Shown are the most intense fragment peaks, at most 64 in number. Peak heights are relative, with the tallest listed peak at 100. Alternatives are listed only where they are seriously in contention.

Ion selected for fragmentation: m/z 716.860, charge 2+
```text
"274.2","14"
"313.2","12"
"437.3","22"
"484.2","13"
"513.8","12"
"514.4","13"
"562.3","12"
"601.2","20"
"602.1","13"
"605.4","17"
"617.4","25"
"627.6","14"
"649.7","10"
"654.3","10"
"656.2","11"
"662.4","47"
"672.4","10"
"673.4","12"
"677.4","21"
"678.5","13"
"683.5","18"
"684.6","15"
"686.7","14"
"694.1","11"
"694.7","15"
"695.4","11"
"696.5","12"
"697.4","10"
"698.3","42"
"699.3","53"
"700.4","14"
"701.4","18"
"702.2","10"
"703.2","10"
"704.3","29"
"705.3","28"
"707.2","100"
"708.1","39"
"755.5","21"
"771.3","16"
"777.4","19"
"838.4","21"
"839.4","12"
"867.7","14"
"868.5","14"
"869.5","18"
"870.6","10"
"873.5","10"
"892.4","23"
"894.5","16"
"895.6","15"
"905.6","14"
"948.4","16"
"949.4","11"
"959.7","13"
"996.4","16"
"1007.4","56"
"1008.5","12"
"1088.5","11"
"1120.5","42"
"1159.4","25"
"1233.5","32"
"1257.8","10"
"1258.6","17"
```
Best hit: AQLLDDDGPAYVR
P(correct): 99%
Mods: none
Intensity explained: 29%
Bond coverage: 10 of 12
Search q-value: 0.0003
Protein: V-type proton ATPase subunit H (KIW84_042760, A0A9D5AQX7)
Order not shown by the fragments: A1-Q2, P9-A10
Peak labels:
274.2 y2
313.2 b3
437.3 y3
605.4 y5
617.4 y11++
662.4 y6
771.3 b7
777.4 y7
892.4 y8
996.4 b10
1007.4 y9
1008.5 y9 M+1
1120.5 y10
1233.5 y11
1258.6 b12

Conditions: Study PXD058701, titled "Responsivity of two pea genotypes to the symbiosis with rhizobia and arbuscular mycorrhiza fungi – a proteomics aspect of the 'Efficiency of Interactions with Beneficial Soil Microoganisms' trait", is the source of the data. The sample material stems from Lathyrus oleraceus. Experimental condition: strain: k-3358 (low responsive); material: root; treatment: non-inoculated control; time: 4 weeks growth; medium: non-sterile soil. Protease: trypsin. The spectra come from LTQ Orbitrap, and fragmentation was by CID. Fragment m/z values are accurate only to about 0.5.